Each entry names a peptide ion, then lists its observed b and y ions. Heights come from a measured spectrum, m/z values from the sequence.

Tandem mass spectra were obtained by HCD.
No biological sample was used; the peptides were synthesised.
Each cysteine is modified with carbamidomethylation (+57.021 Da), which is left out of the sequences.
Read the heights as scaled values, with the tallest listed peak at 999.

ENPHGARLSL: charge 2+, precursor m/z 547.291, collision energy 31
BEGIN PEAKS
850.489 : 509 [y_8+]
762.364 : 20 [b_7+]
753.437 : 370 [y_7+]
616.378 : 979 [y_6+]
559.356 : 90 [y_5+]
488.319 : 20 [y_4+]
482.770 : 50 [y_9++]
481.744 : 160 [b_9++]
478.204 : 40 [b_4+]
425.748 : 999 [y_8++]
381.686 : 20 [b_7++]
377.222 : 679 [y_7++]
341.146 : 10 [b_3+]
244.093 : 190 [b_2+]
219.134 : 40 [y_2+]
132.102 : 20 [y_1+]
110.071 : 50 [H immonium]
END PEAKS

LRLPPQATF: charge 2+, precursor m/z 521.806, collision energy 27
BEGIN PEAKS
877.525 : 240 [b_8+]
776.478 : 999 [b_7+]
773.419 : 90 [y_7+]
705.441 : 639 [b_6+]
660.335 : 170 [y_6+]
563.282 : 70 [y_5+]
480.329 : 90 [b_4+]
439.266 : 390 [b_8++]
388.742 : 669 [b_7++]
383.277 : 190 [b_3+]
353.224 : 440 [b_6++]
338.171 : 50 [y_3+]
289.195 : 60 [b_5++]
270.192 : 160 [b_2+]
267.134 : 589 [y_2+]
240.668 : 50 [b_4++]
166.086 : 509 [y_1+]
END PEAKS

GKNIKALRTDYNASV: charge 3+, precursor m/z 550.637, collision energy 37
BEGIN PEAKS
1374.749 : 10 [b_12+]
1260.706 : 50 [b_11+]
1097.643 : 30 [b_10+]
881.568 : 20 [b_8+]
766.913 : 70 [b_14++]
725.467 : 10 [b_7+]
723.397 : 320 [b_13++]
687.878 : 999 [b_12++]
630.857 : 370 [b_11++]
612.383 : 30 [b_6+]
549.325 : 360 [b_10++]
541.346 : 40 [b_5+]
441.288 : 20 [b_8++]
413.251 : 190 [b_4+]
300.167 : 270 [b_3+]
276.155 : 10 [y_3+]
205.118 : 679 [y_2+]
186.124 : 480 [b_2+]
118.086 : 659 [y_1+]
END PEAKS